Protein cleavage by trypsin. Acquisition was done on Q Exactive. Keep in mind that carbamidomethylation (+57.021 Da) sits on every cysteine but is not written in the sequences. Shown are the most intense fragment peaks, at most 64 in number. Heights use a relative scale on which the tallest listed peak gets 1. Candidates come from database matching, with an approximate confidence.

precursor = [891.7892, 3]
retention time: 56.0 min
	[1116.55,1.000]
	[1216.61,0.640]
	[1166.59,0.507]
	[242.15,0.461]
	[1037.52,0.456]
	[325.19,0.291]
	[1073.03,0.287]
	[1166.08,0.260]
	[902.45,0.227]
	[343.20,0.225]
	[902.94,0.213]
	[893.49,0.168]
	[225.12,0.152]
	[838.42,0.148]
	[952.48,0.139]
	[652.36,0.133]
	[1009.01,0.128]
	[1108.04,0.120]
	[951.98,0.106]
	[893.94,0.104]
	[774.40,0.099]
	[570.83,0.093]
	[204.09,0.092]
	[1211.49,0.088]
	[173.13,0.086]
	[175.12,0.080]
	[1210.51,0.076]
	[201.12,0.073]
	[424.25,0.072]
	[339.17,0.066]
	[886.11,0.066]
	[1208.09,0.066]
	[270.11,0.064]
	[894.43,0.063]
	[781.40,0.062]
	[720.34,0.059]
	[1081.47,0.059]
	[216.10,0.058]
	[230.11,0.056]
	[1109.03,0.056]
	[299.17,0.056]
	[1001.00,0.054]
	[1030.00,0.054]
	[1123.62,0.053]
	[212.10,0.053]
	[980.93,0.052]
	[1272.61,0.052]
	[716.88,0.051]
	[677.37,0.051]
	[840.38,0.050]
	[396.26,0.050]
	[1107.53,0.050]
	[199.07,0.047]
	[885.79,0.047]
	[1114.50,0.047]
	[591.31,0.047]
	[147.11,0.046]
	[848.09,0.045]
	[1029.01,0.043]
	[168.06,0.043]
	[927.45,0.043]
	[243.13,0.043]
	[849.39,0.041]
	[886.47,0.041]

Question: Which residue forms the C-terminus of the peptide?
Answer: It is arginine (R).

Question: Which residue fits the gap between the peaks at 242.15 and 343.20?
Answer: A gap of 101.05 fits threonine (T), residue mass 101.05.

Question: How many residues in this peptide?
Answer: Length: 24 residues.

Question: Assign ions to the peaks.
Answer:
y1 175.12
y7 774.40
y10++ 570.83
y11++ 652.36
y12++ 716.88
y13++ 781.40
y14++ 838.42
y15++ 902.45
y16++ 951.98
y17++ 1009.01
y18++ 1037.52
y19++ 1073.03
y20++ 1116.55
y21++ 1166.08
y22++ 1216.61
b2 242.15
b3 343.20
y10-NH3 1123.62
y15-NH3++ 893.94
y18-NH3++ 1029.01
y20-NH3++ 1108.04
y22-NH3++ 1208.09
b2-NH3 225.12
b3-H2O 325.19
b4-H2O 424.25
precursor-H2O+++ 885.79
precursor-NH3+++ 886.11
int. TV-CO 173.13
int. TV 201.12
int. QT-H2O 212.10
int. SAG 216.10
int. QT 230.11
y16++ iso1 952.48
y21++ iso1 1166.59

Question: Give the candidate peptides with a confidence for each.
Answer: LQTVSAGNVQNEEYPIRPSTLNSR
Reliability: near certain, 99%

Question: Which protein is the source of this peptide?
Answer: SCL-interrupting locus protein (STIL, Q15468), residues 538 to 561.

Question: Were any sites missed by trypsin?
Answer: Count: 0.

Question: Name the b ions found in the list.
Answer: b2 and b3.